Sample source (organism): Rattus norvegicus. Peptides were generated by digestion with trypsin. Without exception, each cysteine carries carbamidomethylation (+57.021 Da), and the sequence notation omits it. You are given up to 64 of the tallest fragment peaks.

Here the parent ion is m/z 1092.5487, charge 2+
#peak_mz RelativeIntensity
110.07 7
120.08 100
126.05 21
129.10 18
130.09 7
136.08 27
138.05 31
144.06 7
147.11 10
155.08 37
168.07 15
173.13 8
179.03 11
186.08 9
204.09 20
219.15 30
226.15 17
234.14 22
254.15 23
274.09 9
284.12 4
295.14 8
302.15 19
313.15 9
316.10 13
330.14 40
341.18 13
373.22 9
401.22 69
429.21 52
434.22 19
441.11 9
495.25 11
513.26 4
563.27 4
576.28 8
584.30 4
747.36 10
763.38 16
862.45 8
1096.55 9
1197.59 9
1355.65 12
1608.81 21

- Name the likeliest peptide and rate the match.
  (-17.03)-QAFVFPGVSATAYVSLEAESK (prob. 99%)

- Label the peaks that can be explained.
  120.08 → imm F
401.22 → a_4
429.21 → b_4
330.14 → b_3
155.08 → a_2
136.08 → imm Y
254.15 → internal PGV
234.14 → y_2
1608.81 → y_16
302.15 → a_3
434.22 → y_4
129.10 → y_1-H2O
763.38 → y_7
341.18 → internal PGVS
1355.65 → y_13
147.11 → y_1
1197.59 → y_11
1096.55 → y_10
576.28 → b_5
862.45 → y_8
130.09 → y_1-NH3
513.26 → internal PGVSAT
563.27 → y_5

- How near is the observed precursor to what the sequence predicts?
  Calc. m/z 1092.5466, error +1.9 ppm.